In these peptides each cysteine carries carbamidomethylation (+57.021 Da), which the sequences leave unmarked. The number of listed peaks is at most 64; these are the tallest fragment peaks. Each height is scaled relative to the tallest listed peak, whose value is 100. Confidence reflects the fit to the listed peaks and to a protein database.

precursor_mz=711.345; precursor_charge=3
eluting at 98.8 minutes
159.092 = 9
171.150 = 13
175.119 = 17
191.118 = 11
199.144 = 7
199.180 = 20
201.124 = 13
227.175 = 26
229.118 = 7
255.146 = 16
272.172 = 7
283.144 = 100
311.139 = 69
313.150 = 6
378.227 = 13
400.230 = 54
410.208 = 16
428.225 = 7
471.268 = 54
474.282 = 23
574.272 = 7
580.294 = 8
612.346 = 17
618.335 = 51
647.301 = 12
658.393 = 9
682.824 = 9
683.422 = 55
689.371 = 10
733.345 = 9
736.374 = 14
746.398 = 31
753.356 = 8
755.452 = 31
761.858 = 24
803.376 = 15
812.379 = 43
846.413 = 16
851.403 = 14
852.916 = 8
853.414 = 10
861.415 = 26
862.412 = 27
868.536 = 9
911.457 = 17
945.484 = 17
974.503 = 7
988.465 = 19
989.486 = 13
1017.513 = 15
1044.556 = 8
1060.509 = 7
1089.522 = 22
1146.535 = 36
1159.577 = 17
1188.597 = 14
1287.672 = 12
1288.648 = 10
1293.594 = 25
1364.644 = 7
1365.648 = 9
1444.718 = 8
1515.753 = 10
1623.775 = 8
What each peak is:
imm. W	159.09
internal-VV-CO	171.15
y(1)+	175.12
internal-VV	199.14
internal-VT	201.12
a(2)+	283.14
b(2)+	311.14
b(3)+	410.21
y(3)+	474.28
y(10)++	647.30
y(11)++	682.82
y(12)++	733.35
y(5)+	736.37
y(13)-NH3++	753.36
y(13)++	761.86
y(14)-H2O++	803.38
y(14)++	812.38
y(6)+	851.40
y(15)-H2O++	852.92
y(15)-NH3++	853.41
y(16)++	911.46
y(7)+	988.47
y(8)+	1089.52
y(9)+	1146.54
y(10)+	1293.59
y(11)+	1364.64
y(11)+ isotope	1365.65
y(14)+	1623.78
Match: FYVVTGTAFGTHDFDWIR
Estimated probability: 99%
Runners-up: none in contention
Modifications: none
Elemental formula: C102H138N24O27
Monoisotopic mass: 2131.0163 Da
Share of listed intensity explained: 47%
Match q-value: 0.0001
Residues whose order the peaks leave open: F1-Y2, F14-D15, W16-I17
Likely co-fragmented peptide: VGFEYLHVVDLDGAFAGAPR [z=3] - y(2)+ 272.17, y(4)+ 400.23, y(5)+ 471.27, y(6)+ 618.34, y(7)+ 689.37, y(8)+ 746.40, b(7)+ 846.41, b(8)+ 945.48, y(10)+ 974.50, b(9)+ 1044.56, b(10)+ 1159.58, y(12)+ 1188.60, y(13)+ 1287.67, b(13)+ 1444.72, b(14)+ 1515.75

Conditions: Species: Methylocystis hydrogenophila. Recorded for this sample: strain: SC2; material: cells. The digestion used trypsin. Tandem mass spectra were obtained on Q Exactive.